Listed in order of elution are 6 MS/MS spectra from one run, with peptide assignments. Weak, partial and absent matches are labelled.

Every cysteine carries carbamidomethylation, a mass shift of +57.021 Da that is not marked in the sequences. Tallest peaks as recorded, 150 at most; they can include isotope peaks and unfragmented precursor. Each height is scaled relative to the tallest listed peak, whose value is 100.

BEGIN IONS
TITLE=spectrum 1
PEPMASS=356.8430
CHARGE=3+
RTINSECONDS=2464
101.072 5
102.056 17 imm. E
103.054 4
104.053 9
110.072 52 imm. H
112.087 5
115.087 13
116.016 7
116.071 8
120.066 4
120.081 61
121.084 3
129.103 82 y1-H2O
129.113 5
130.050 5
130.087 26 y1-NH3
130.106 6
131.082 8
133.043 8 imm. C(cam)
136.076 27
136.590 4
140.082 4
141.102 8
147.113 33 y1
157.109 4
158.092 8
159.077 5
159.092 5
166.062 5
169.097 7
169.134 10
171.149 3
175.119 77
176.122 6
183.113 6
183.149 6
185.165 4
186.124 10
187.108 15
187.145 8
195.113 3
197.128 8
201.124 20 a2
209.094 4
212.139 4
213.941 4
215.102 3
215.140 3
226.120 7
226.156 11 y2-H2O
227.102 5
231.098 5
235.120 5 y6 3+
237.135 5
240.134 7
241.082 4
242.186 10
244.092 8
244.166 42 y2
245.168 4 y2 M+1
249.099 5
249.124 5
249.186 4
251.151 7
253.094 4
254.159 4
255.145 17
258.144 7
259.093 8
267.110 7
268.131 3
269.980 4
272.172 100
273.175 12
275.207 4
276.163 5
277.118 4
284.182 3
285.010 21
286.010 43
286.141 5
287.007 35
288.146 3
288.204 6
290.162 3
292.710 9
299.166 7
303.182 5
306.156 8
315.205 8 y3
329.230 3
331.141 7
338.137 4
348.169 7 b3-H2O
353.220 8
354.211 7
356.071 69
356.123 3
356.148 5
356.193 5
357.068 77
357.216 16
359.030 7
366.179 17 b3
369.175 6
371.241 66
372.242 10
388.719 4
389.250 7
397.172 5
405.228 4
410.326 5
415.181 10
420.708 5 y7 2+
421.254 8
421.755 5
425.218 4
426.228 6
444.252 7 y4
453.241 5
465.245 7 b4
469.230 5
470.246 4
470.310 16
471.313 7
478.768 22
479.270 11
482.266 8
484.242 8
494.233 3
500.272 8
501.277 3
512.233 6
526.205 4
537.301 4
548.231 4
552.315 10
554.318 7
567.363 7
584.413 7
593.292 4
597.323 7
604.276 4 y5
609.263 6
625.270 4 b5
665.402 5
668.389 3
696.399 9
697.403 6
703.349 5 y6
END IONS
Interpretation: DLHVCEAPK (prob. 95%)
Bonds covered: 7 of 8
Observed mass: 1067.507 Da
Order not shown by the fragments: D1-L2

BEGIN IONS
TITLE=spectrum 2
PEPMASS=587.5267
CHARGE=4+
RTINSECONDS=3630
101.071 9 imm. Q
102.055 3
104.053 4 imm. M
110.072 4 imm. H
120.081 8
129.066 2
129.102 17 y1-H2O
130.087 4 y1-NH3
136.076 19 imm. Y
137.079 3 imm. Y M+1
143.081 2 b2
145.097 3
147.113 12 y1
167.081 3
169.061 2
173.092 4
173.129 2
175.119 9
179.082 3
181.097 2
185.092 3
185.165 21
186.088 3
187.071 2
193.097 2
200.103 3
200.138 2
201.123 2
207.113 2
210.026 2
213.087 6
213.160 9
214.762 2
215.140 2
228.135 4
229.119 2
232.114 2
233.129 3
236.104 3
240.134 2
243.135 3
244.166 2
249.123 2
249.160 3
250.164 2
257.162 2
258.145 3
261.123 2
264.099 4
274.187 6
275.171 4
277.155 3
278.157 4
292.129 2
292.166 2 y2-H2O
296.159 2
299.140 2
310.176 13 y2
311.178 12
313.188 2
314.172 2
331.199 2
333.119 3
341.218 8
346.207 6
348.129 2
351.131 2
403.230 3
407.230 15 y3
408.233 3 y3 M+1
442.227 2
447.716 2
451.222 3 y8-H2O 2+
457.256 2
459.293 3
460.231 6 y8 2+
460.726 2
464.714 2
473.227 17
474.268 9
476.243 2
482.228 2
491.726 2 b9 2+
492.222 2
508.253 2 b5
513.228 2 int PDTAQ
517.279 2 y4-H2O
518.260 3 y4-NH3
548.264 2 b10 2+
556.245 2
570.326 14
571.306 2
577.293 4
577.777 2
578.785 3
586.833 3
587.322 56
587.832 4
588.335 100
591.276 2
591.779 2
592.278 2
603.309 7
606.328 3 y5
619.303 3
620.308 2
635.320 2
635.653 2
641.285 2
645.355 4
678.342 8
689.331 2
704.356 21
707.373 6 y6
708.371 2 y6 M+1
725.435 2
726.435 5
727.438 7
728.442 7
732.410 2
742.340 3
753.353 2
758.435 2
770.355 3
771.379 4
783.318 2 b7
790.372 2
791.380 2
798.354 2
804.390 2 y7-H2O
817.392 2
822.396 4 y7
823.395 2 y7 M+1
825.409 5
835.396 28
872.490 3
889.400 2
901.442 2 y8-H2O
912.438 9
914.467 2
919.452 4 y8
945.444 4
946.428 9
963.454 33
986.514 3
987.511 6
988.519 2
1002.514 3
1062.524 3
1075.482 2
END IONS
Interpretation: AAIHDCDKAISMNPDTAQPYK with an M+1 precursor (prob. 95%)
Bonds covered: 12 of 20
Observed mass: 2346.078 Da (M+1 peak)
Order not shown by the fragments: I3-D5, C6-D7, K8-A9, S11-N13, A17-Q18

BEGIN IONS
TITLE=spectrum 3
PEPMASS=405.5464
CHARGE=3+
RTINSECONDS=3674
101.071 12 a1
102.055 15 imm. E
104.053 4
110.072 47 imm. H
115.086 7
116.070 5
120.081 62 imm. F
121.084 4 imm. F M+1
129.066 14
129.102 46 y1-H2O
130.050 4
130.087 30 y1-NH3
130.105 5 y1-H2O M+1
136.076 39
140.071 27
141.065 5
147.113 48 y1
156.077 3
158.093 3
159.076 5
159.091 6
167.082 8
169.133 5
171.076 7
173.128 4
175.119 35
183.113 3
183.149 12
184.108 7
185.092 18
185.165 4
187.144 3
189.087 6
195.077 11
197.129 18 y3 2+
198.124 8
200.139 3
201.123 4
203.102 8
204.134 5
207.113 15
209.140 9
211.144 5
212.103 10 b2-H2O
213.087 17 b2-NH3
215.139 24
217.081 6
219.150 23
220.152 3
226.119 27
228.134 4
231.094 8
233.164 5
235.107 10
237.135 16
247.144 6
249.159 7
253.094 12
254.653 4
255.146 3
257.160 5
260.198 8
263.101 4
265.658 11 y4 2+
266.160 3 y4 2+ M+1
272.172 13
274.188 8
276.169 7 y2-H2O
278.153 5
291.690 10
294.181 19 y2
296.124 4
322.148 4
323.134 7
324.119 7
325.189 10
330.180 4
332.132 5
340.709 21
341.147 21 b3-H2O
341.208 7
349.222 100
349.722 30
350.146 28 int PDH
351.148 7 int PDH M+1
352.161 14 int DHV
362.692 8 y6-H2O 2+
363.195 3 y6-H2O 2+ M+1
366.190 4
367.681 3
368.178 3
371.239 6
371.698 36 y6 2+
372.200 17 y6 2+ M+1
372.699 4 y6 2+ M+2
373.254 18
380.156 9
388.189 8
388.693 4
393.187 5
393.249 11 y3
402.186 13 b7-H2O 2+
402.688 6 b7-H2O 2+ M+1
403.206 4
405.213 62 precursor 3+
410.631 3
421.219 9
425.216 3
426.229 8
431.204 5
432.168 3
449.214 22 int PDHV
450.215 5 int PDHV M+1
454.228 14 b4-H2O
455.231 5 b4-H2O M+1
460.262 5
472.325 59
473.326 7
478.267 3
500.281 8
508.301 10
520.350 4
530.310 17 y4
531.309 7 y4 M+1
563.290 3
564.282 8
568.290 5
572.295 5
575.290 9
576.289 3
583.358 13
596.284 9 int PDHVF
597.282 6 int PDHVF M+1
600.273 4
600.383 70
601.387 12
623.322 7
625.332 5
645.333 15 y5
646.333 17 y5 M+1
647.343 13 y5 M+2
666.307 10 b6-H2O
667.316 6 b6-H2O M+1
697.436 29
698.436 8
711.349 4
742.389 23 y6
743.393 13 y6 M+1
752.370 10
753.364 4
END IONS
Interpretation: QTEIPDHVFK with an M+1 precursor (prob. 99%)
Bonds covered: 6 of 9
Observed mass: 1213.617 Da (M+1 peak)
Order not shown by the fragments: Q1-I4

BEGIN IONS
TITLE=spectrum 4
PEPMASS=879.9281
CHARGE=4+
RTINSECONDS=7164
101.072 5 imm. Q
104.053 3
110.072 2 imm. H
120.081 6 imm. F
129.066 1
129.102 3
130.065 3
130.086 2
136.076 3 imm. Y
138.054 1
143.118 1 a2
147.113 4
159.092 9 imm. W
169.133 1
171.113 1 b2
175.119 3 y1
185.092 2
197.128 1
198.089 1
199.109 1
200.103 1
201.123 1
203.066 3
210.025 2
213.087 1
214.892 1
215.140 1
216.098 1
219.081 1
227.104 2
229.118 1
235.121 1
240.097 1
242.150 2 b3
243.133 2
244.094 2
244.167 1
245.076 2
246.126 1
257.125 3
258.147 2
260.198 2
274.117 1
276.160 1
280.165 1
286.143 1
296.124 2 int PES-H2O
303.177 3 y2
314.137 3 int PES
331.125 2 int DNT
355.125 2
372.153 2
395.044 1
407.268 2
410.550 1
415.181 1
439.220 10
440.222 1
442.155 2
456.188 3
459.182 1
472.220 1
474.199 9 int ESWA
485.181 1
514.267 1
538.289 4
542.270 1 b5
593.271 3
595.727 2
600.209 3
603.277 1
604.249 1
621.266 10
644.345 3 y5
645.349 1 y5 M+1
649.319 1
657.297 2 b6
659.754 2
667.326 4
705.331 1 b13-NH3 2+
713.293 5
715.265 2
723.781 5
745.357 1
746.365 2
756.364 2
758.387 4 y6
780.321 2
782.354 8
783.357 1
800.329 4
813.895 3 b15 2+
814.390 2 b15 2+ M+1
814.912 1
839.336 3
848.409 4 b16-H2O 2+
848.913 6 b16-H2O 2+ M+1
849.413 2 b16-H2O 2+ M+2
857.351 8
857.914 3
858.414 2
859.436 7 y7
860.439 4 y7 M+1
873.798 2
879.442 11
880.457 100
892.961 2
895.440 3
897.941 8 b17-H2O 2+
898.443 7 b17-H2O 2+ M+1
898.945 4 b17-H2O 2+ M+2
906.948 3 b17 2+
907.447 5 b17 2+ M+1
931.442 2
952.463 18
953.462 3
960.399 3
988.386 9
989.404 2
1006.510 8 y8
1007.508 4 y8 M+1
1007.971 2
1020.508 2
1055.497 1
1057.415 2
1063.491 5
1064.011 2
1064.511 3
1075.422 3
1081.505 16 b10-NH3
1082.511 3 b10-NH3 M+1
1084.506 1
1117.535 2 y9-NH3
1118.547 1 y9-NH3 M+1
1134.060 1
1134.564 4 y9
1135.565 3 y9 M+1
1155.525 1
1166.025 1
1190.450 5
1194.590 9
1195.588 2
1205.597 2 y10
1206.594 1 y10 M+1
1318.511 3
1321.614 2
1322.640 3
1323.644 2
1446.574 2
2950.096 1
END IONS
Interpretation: GIAYHN[Deamidated]GVERVDNTVSVPESWAQFTNNNIQR (prob. 80%)
Observed mass: 3515.683 Da

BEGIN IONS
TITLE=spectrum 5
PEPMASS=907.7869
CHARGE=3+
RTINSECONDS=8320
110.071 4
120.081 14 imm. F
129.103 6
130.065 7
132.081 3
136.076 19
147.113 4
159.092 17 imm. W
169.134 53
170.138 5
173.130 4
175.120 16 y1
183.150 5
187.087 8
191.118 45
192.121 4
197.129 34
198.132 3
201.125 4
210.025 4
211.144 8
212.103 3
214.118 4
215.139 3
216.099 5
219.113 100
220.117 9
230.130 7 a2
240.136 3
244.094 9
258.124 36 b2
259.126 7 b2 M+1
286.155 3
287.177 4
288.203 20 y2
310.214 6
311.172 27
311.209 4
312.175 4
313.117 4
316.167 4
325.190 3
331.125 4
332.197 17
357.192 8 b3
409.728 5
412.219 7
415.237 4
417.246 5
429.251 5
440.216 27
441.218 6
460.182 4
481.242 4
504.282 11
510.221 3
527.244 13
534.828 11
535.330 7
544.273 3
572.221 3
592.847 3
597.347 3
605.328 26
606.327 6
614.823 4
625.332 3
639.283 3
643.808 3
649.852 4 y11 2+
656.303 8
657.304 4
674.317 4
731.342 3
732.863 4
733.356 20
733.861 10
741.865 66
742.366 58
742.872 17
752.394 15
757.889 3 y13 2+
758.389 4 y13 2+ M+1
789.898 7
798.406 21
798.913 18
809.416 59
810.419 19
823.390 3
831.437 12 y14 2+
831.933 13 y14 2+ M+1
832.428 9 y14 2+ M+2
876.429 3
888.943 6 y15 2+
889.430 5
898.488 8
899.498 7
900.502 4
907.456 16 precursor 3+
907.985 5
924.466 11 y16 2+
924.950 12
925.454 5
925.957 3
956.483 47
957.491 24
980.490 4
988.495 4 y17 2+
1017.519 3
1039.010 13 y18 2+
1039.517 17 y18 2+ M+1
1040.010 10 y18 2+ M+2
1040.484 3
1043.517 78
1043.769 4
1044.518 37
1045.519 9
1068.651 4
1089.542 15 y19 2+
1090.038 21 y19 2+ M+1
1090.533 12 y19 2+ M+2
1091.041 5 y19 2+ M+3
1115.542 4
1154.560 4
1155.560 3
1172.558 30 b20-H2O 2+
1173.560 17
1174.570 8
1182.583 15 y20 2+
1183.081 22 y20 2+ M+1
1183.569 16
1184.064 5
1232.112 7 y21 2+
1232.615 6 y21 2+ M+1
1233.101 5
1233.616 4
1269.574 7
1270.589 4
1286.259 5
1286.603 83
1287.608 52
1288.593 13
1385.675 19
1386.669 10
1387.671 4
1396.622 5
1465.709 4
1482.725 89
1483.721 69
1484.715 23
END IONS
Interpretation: AWVWTTQADFSEDESRPELLAIR with an M+1 precursor (prob. 99%)
Bonds covered: 12 of 22
Observed mass: 2720.339 Da (M+1 peak)
Order not shown by the fragments: A1-W2, S11-E12, D13-A21

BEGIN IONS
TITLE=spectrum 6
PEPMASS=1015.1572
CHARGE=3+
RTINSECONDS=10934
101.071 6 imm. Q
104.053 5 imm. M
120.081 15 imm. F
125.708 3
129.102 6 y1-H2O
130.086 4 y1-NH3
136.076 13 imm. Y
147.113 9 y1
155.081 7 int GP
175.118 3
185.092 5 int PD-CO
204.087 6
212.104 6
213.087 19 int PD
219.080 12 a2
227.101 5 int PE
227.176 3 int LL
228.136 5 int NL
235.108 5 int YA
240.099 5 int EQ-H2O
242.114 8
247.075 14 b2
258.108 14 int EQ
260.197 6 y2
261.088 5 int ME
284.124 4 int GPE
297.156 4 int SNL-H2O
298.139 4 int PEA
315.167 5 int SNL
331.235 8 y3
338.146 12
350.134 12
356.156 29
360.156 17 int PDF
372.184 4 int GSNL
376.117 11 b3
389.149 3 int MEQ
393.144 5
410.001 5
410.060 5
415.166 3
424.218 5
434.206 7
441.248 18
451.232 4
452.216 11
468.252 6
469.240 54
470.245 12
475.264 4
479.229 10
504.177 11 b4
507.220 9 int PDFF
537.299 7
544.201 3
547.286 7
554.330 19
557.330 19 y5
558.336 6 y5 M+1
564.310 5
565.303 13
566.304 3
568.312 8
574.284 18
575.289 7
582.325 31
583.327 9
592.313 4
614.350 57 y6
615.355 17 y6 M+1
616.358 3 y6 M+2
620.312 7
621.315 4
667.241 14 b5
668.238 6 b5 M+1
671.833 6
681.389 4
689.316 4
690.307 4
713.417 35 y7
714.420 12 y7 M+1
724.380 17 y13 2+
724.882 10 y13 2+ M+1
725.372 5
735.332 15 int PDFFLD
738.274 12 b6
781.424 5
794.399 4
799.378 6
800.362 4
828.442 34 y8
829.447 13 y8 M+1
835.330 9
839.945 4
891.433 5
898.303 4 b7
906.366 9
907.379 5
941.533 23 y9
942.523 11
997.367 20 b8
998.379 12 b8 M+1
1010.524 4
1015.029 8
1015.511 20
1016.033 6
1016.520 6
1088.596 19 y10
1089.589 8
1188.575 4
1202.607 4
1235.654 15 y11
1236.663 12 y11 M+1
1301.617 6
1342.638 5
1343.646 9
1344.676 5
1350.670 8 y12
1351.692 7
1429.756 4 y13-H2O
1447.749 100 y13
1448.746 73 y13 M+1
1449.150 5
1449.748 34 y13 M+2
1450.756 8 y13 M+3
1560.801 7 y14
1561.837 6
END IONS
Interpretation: DMEQYACVP[Oxidation]GSNLLPDFFLDVGPEALK with an M+2 precursor (prob. 90%)
Bonds covered: 20 of 26
Observed mass: 3042.450 Da (M+2 peak)
Order not shown by the fragments: D1-M2, P9-L13, P23-E24

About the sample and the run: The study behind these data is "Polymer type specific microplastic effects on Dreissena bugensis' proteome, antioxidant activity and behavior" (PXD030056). Species of origin: Dreissena rostriformis bugensis. Sample conditions: material: digestive gland. Protein cleavage by trypsin. Source instrument: Q Exactive HF-X.